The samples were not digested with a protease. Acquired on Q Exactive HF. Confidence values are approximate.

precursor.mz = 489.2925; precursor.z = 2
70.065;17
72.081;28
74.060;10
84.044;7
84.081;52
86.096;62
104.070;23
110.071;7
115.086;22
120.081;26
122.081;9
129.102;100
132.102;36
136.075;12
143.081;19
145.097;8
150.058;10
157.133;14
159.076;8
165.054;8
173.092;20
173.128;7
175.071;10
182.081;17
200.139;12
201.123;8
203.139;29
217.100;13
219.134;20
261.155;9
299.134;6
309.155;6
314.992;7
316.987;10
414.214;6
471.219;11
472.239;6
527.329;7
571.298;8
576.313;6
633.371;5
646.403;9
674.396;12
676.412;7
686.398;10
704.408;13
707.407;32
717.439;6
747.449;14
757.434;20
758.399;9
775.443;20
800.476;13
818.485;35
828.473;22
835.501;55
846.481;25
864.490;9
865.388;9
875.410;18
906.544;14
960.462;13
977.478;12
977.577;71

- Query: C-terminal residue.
  L/I, leucine or isoleucine.

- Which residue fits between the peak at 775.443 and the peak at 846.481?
  That is a gap of 71.038, so it matches alanine (A) (residue mass 71.037).

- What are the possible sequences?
  AAKGKAFTAL - 0.99

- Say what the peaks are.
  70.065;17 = n/a
72.081;28 = n/a
74.060;10 = T immonium
84.044;7 = n/a
84.081;52 = K-NH3 immonium
86.096;62 = L/I immonium
104.070;23 = n/a
110.071;7 = n/a
115.086;22 = a2
120.081;26 = F immonium
122.081;9 = n/a
129.102;100 = n/a
132.102;36 = y1
136.075;12 = n/a
143.081;19 = b2
145.097;8 = n/a
150.058;10 = n/a
157.133;14 = n/a
159.076;8 = n/a
165.054;8 = n/a
173.092;20 = n/a
173.128;7 = n/a
175.071;10 = n/a
182.081;17 = n/a
200.139;12 = n/a
201.123;8 = n/a
203.139;29 = y2
217.100;13 = n/a
219.134;20 = n/a
261.155;9 = n/a
299.134;6 = n/a
309.155;6 = n/a
314.992;7 = n/a
316.987;10 = n/a
414.214;6 = n/a
471.219;11 = n/a
472.239;6 = n/a
527.329;7 = b6
571.298;8 = n/a
576.313;6 = n/a
633.371;5 = n/a
646.403;9 = a7
674.396;12 = b7
676.412;7 = n/a
686.398;10 = n/a
704.408;13 = n/a
707.407;32 = y7
717.439;6 = n/a
747.449;14 = a8
757.434;20 = b8-H2O
758.399;9 = n/a
775.443;20 = b8
800.476;13 = n/a
818.485;35 = a9
828.473;22 = b9-H2O
835.501;55 = y8
846.481;25 = b9
864.490;9 = n/a
865.388;9 = n/a
875.410;18 = n/a
906.544;14 = y9
960.462;13 = n/a
977.478;12 = n/a
977.577;71 = prec

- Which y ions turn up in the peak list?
  y1, y2, y7, y8 and y9.

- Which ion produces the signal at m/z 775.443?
  At m/z 775.443 the ion is b8, which denotes the first 8 residues (AAKGKAFT), charge 1+.